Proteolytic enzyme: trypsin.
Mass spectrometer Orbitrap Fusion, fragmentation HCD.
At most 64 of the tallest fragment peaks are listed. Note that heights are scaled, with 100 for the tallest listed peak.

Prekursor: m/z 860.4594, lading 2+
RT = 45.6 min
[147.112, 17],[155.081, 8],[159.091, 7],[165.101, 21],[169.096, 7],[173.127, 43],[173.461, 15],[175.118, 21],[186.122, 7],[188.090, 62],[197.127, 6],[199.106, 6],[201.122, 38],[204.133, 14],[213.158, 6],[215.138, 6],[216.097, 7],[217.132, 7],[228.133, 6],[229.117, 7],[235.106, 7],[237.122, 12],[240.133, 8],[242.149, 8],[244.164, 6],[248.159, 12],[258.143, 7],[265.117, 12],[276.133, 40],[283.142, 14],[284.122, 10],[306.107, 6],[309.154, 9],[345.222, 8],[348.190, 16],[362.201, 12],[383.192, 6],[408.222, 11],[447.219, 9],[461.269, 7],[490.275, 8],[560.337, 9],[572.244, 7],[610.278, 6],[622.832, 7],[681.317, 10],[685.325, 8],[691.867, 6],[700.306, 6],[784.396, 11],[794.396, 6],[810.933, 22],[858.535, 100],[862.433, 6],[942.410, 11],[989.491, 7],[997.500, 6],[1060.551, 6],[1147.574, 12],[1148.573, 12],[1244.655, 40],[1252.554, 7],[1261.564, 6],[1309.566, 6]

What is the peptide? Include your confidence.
{"SIFQPSSYHIVVNTK": "99%"}

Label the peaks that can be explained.
a2 (173.127), y11 (1244.655), b2 (201.122), y1 (147.112), b3 (348.190), y3 (362.201), y2 (248.159), y5 (560.337), PSSYHI internal (685.325), y4 (461.269), PSSYH internal (572.244), y11²⁺ (622.832)

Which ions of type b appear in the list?
b2 and b3.

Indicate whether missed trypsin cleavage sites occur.
No site was missed.

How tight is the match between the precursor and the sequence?
We calculate m/z 860.4569, so the error is +3.0 ppm.

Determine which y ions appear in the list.
y1, y2, y3, y4, y5 and y11.